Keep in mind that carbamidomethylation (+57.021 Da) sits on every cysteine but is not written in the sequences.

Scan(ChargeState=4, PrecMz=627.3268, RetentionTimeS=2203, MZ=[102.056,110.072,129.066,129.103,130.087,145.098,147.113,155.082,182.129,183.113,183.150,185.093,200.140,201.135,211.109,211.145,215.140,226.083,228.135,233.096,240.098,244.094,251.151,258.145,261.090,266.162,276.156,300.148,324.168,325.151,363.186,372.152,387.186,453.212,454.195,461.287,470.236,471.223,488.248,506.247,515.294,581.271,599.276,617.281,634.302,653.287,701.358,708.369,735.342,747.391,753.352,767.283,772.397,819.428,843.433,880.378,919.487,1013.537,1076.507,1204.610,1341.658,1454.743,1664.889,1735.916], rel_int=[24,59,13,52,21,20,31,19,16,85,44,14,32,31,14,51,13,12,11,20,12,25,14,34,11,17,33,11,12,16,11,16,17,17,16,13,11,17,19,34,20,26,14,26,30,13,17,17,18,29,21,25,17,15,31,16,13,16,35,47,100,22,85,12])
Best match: QVNEQATAPLIHKDDVIQTEEK
Reliability: confident
Also possible: none close
Modifications: none
Molecular formula: C107H176N30O39
Calculated mass: 2505.2711 Da
Precursor mass error: +2.8 ppm
Backbone bonds with an ion: 15 of 21
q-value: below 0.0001
Explained peaks: 1341.658 y11 | 1664.889 y14 | 110.072 immonium H | 129.103 y1-H2O | 211.145 int(PL) | 1204.610 y10 | 183.150 int(PL-CO) | 1076.507 y9 | 506.247 y4 | 258.145 y2-H2O | 276.156 y2 | 200.140 a2 | 147.113 y1 | 634.302 y5 | 747.391 y6 | 581.271 b5-H2O | 617.281 y5-NH3 | 244.094 int(NE) | 102.056 immonium E | 1454.743 y12 | 753.352 b7-H2O | 130.087 y1-NH3 | 266.162 int(HK) | 453.212 b4-H2O | 471.223 b4 | 387.186 y3-H2O | 701.358 b19³⁺ | 325.151 b3-NH3 | 372.152 int(NEQ) | 454.195 b4-NH3 | 251.151 int(IH) | 599.276 b5 | 211.109 b2-NH3 | 653.287 b6-NH3 | 461.287 int(PLIH) | 226.083 int(NE-H2O) | 324.168 b3-H2O | 1735.916 y15 | 228.135 b2

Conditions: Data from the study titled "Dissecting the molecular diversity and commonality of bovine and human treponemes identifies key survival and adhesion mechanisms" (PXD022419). enzyme=trypsin. MS used: Q Exactive.